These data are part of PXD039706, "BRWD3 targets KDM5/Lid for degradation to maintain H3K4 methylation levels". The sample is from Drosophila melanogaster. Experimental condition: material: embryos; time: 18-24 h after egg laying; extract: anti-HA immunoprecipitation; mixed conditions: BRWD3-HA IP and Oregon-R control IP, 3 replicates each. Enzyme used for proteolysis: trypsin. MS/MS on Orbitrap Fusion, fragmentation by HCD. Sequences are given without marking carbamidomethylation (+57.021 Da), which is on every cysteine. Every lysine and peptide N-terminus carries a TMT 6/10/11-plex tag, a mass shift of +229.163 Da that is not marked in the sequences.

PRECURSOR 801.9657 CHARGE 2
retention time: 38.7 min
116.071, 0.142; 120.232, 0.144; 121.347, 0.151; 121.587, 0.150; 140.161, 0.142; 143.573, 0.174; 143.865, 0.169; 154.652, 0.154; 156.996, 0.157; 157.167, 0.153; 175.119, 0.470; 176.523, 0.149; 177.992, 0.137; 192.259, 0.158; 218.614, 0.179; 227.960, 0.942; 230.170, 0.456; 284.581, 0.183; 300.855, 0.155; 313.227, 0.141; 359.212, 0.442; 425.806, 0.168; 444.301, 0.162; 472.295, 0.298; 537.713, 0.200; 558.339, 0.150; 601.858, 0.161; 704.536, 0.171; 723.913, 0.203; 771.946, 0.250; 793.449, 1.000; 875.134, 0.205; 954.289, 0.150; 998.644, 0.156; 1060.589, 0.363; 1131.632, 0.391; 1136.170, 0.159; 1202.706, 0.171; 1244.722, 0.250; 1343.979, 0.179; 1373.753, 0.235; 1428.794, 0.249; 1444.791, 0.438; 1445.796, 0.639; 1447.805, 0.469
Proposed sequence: ELAASGSKPER
Est. probability: 95%
Alternatives: -
Molecular formula: C63[13C]8H121N17[15N]2O22; Bond coverage: 5 of 10; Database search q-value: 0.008; Protein: RE07395p (CG3641, Q8SZC1); Protein positions: 298-308; Protein's organism: Drosophila melanogaster; Measured neutral mass: 1601.917 Da; Residues whose order the peaks leave open: A4-K8, P9-E10
Labelled peaks: 175.119 (y1) | 230.170 (tag ion) | 359.212 (b1) | 444.301 (a2) | 472.295 (b2) | 601.858 (b8++) | 793.449 (parent-NH3++) | 1060.589 (y8) | 1131.632 (y9) | 1202.706 (b8) | 1244.722 (y10) | 1428.794 (b10)